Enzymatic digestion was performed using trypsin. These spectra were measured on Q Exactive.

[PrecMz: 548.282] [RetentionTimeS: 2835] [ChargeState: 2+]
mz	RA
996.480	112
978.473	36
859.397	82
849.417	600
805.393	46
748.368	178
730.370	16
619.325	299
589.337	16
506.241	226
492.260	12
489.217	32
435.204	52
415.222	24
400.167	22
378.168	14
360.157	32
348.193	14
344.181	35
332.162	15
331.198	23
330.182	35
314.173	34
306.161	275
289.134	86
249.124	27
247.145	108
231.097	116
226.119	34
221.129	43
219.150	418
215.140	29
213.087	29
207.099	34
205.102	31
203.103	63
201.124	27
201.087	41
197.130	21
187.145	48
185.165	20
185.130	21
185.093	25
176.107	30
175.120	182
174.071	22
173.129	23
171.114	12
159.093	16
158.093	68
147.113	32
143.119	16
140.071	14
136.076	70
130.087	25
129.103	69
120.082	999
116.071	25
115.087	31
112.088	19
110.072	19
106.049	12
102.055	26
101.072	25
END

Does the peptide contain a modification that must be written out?
No.

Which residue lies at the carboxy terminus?
R (arginine).

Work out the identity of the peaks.
- y1 +R, 175.12
- y2 +M, 306.16
- y3 +E, 435.20
- y4 +A, 506.24
- y5 +I, 619.33
- y6 +E, 748.37
- y7 +T, 849.42
- y8 +F, 996.48
- b2 +VF, 247.15
- b3 +T, 348.19
- y1-NH3, 158.09
- y2-NH3, 289.13
- y4-NH3, 489.22
- y8-H2O, 978.47
- b3-H2O, 330.18
- a2, 219.15
- internal IA, 185.13
- internal AE, 201.09
- internal TE-CO, 203.10
- internal TE-H2O, 213.09
- internal FT-CO, 221.13
- internal TE, 231.10
- internal FT, 249.12
- internal EIA, 314.17
- internal TEI, 344.18
- internal FTE-H2O, 360.16
- internal FTE, 378.17
- internal TEIA, 415.22
- immonium E, 102.06
- immonium R-NH3, 112.09
- immonium F, 120.08

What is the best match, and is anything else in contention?
VFTEIAEMR
Confidence: 0.99

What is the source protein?
LemA family protein (HMPREF9195_01831, A0AA87TED7, Treponema medium), residues 75 to 83.

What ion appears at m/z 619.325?
The signal at m/z 619.325 corresponds to y5, namely the last 5 residues (IAEMR), charge 1+.

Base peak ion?
Peak m/z 120.082 -> immonium F: the immonium ion of phenylalanine.